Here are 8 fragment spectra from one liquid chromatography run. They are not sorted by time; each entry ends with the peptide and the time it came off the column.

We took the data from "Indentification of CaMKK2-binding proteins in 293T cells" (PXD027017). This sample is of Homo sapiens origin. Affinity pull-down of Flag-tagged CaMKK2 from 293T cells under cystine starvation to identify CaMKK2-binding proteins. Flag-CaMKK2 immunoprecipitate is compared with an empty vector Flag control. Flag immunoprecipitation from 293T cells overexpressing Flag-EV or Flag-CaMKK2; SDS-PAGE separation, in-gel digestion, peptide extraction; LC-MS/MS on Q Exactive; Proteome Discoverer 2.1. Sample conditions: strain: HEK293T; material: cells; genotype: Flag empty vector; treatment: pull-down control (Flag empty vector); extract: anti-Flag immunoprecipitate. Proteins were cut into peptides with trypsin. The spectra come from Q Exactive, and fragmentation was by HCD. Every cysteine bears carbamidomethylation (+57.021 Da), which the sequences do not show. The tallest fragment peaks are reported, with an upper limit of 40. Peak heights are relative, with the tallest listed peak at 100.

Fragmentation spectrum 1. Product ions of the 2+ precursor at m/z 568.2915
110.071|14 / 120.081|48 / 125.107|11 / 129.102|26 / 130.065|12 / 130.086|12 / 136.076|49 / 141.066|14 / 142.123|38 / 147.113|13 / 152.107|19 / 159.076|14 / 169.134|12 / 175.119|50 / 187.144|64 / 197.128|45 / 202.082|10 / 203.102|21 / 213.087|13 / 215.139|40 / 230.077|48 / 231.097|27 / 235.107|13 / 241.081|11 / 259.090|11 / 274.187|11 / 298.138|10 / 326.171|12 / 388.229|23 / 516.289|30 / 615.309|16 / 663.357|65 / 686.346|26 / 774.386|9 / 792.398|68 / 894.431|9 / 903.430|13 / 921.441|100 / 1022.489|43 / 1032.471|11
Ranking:
* LTEEFQNVR | secure, 99%
Annotation: 120.081 [immonium F] | 175.119 [y1+] | 187.144 [a2+] | 197.128 [b2-H2O+] | 203.102 [internal-TE-CO] | 213.087 [internal-TE-H2O] | 215.139 [b2+] | 231.097 [internal-TE] | 241.081 [internal-EE-H2O] | 259.090 [internal-EE] | 274.187 [y2+] | 326.171 [b3-H2O+] | 388.229 [y3+] | 516.289 [y4+] | 663.357 [y5+] | 774.386 [y6-H2O+] | 792.398 [y6+] | 903.430 [y7-H2O+] | 921.441 [y7+] | 1022.489 [y8+]
RT (min): 26.6

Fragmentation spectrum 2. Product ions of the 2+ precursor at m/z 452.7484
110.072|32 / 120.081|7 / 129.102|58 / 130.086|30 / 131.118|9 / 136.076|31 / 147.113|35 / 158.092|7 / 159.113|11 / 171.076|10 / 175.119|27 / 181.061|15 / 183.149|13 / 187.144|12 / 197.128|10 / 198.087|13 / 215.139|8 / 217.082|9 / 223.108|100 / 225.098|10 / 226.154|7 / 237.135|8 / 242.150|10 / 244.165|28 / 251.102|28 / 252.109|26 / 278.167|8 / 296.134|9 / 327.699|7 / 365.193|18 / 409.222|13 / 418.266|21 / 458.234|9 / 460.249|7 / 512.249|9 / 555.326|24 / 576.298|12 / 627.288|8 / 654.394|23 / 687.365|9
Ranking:
* SYVHSALK | secure, 99%
Annotation: 110.072 [immonium H] | 129.102 [y1-H2O+] | 130.086 [y1-NH3+] | 136.076 [immonium Y] | 147.113 [y1+] | 223.108 [a2+] | 225.098 [internal-HS] | 237.135 [internal-VH] | 251.102 [b2+] | 278.167 [y5++] | 296.134 [internal-HSA] | 327.699 [y6++] | 409.222 [internal-HSAL] | 418.266 [y4+] | 555.326 [y5+] | 627.288 [b6-H2O+] | 654.394 [y6+]
RT (min): 12.8

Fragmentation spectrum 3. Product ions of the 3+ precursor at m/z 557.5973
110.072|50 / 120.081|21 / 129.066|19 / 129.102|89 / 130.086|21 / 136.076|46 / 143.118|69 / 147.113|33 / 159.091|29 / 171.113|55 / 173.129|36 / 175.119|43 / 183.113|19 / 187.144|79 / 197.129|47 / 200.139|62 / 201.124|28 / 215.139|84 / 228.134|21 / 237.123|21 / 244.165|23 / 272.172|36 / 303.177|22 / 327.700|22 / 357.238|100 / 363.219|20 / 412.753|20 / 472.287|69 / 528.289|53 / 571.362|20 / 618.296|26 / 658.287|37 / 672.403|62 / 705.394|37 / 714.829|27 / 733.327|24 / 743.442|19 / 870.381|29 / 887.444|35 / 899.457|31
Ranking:
* EILSDDKHDWEQR | secure, 99%
Annotation: 110.072 [immonium H] | 159.091 [immonium W] | 175.119 [y1+] | 215.139 [a2+] | 303.177 [y2+] | 618.296 [y4+] | 658.287 [y10++] | 714.829 [y11++] | 733.327 [y5+] | 870.381 [y6+]
RT (min): 25.0

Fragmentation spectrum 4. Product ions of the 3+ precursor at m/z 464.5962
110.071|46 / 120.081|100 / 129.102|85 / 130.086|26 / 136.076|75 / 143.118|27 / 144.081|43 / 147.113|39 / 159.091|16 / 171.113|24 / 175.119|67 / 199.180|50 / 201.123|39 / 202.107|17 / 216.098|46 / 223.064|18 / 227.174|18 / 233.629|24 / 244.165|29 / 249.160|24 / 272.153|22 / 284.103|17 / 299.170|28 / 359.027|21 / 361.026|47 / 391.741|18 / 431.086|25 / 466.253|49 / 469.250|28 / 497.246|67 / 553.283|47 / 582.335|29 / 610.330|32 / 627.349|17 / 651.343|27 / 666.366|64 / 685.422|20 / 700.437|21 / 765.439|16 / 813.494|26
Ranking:
* SQLLNAVLSPGHR | secure, 99%
Annotation: 110.071 [immonium H] | 175.119 [y1+] | 216.098 [b2+] | 233.629 [y4++] | 299.170 [internal-LNA] | 466.253 [y4+] | 553.283 [y5+] | 627.349 [b6+] | 666.366 [y6+] | 765.439 [y7+]
RT (min): 36.2

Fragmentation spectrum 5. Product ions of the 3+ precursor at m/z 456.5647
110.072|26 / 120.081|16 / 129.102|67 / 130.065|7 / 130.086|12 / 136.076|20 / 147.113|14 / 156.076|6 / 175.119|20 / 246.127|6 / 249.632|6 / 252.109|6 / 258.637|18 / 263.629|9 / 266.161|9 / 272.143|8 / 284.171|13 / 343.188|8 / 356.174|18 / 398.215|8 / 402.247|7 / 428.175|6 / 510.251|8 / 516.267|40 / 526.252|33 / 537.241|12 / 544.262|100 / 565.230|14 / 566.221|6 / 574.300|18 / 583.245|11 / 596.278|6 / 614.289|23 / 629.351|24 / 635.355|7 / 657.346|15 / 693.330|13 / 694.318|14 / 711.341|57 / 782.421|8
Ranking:
* RWNSLPSENHK | secure, 99%
Annotation: 110.072 [immonium H] | 129.102 [y1-H2O+] | 130.086 [y1-NH3+] | 147.113 [y1+] | 252.109 [internal-NH] | 263.629 [b4-H2O++] | 266.161 [y2-H2O+] | 284.171 [y2+] | 343.188 [b2+] | 356.174 [y6++] | 398.215 [y3+] | 428.175 [internal-PSEN] | 516.267 [a4+] | 526.252 [b4-H2O+] | 544.262 [b4+] | 596.278 [y5-H2O+] | 614.289 [y5+] | 629.351 [a5+] | 657.346 [b5+] | 693.330 [y6-H2O+] | 694.318 [y6-NH3+] | 711.341 [y6+]
RT (min): 15.9

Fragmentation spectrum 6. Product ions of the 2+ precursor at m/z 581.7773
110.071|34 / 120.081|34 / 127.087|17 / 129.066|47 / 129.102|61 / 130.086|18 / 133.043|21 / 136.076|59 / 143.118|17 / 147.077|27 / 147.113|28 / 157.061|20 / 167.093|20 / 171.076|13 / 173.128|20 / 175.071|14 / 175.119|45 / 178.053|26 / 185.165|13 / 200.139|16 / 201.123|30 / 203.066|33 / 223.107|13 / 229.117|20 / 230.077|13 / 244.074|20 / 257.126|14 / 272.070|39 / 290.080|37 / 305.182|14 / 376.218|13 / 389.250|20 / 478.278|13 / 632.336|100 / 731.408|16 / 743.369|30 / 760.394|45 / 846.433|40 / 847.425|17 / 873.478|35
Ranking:
* ECIQGADTIR | secure, 99%
Annotation: 133.043 [immonium C(cam)] | 175.119 [y1+] | 257.126 [internal-QGA] | 272.070 [b2-H2O+] | 290.080 [b2+] | 389.250 [y3+] | 632.336 [y6+] | 743.369 [y7-NH3+] | 760.394 [y7+] | 873.478 [y8+]
RT (min): 21.1

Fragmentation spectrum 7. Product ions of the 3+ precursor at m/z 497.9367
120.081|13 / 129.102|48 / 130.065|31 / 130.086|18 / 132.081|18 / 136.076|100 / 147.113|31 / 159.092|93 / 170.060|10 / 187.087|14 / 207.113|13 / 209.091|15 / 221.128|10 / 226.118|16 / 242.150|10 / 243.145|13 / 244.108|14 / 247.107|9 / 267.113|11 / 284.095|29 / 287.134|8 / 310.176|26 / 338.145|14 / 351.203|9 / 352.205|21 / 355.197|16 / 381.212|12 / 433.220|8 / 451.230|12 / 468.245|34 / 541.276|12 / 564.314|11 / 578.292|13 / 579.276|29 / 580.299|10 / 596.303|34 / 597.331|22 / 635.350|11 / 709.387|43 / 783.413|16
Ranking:
* NKPSLGWLQSAYK | secure, 99%
Annotation: 129.102 [y1-H2O+] | 130.086 [y1-NH3+] | 136.076 [immonium Y] | 147.113 [y1+] | 159.092 [immonium W] | 226.118 [b2-NH3+] | 242.150 [internal-LQ] | 243.145 [b2+] | 244.108 [internal-GW] | 287.134 [internal-QSA] | 310.176 [y2+] | 355.197 [y6++] | 381.212 [y3+] | 468.245 [y4+] | 541.276 [internal-PSLGW] | 578.292 [y5-H2O+] | 579.276 [y5-NH3+] | 596.303 [y5+] | 597.331 [b6+] | 709.387 [y6+] | 783.413 [b7+]
RT (min): 40.2

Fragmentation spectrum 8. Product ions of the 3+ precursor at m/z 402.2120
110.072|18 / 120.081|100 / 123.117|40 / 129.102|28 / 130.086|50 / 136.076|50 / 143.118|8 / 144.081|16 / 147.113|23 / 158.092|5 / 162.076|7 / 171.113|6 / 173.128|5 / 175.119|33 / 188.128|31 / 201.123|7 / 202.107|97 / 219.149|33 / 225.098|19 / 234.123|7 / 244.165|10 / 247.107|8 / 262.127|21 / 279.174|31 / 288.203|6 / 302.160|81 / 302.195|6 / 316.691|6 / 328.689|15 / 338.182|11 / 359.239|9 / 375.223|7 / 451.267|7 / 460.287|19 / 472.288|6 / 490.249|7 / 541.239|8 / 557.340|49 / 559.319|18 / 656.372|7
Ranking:
* ISHTLYDLDK | secure, 98%
Annotation: 110.072 [immonium H] | 129.102 [y1-H2O+] | 130.086 [y1-NH3+] | 136.076 [immonium Y] | 147.113 [y1+] | 173.128 [a2+] | 201.123 [b2+] | 338.182 [b3+] | 375.223 [y3+] | 490.249 [y4+]
RT (min): 26.4